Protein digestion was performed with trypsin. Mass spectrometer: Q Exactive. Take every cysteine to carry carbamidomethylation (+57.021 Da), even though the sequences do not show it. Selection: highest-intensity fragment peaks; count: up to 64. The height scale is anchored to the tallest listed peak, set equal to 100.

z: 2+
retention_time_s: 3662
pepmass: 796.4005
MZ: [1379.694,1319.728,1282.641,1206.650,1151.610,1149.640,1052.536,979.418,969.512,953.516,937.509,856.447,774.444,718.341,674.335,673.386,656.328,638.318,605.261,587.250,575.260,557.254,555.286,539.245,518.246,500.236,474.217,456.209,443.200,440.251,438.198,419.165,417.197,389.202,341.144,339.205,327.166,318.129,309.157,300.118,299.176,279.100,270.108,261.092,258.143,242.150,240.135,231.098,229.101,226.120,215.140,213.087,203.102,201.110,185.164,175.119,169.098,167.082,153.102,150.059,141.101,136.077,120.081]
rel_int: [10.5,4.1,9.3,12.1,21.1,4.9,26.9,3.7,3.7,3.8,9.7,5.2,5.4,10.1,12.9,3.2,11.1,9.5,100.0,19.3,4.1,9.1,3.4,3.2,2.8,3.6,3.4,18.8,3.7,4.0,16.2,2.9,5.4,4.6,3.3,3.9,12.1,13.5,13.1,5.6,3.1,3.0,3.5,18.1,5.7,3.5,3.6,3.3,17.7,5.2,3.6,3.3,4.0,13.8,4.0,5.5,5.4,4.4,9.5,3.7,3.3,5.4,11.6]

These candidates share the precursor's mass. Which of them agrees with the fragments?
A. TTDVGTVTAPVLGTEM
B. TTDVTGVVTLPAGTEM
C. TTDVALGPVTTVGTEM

Select B (TTDVTGVVTLPAGTEM). Ion types: b and y; matched: 8 for A, 10 for B and 5 for C.

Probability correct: 0.99
Identified fragments:
605.261 y6
587.250 y6-H2O
456.209 int PAGTE
261.092 y2-H2O
318.129 b3
674.335 b7
327.166 int PAGT
656.328 b7-H2O
718.341 y7
557.254 b6-H2O
258.143 int VTG
300.118 b3-H2O
169.098 int PA
417.197 b4
226.120 int PAG
856.447 b9-H2O
389.202 a4
575.260 b6
203.102 b2
339.205 int LPAG
150.059 y1
215.140 int TL
500.236 b5-H2O
240.135 int VTG-H2O
213.087 int TE-H2O
231.098 int TE
141.101 int PA-CO
279.100 y2
419.165 y4-H2O
518.246 b5